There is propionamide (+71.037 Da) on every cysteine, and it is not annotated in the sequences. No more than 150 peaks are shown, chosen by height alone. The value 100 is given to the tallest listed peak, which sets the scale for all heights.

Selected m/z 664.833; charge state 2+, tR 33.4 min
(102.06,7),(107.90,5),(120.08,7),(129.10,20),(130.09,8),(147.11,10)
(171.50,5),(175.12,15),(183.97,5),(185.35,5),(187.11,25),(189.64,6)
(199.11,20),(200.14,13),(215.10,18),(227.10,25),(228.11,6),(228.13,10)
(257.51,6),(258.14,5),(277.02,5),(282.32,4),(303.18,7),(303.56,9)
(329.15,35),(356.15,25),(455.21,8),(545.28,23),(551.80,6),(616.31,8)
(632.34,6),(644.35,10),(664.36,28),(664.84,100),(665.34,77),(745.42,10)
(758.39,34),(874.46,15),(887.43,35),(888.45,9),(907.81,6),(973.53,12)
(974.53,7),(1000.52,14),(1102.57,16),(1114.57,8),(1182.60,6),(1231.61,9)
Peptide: DVNLENVNQQR
Match confidence: confident
Next best: n/a
PTMs: none; Backbone bonds with an ion: 8 of 10
Fragment ions:
102.06: imm E
175.12: y1
187.11: a2
200.14: int NL-CO
215.10: b2
228.13: int NL
303.18: y2
329.15: b3
545.28: y4
644.35: y5
758.39: y6
887.43: y7
1000.52: y8
1114.57: y9

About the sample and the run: This sample is of Bos taurus origin. The sample: strain: German Holstein; material: kidney cortex and medulla; medium: total mixed ration, 15% crude protein. Cleaved with trypsin. Note that the instrument was Q Exactive HF.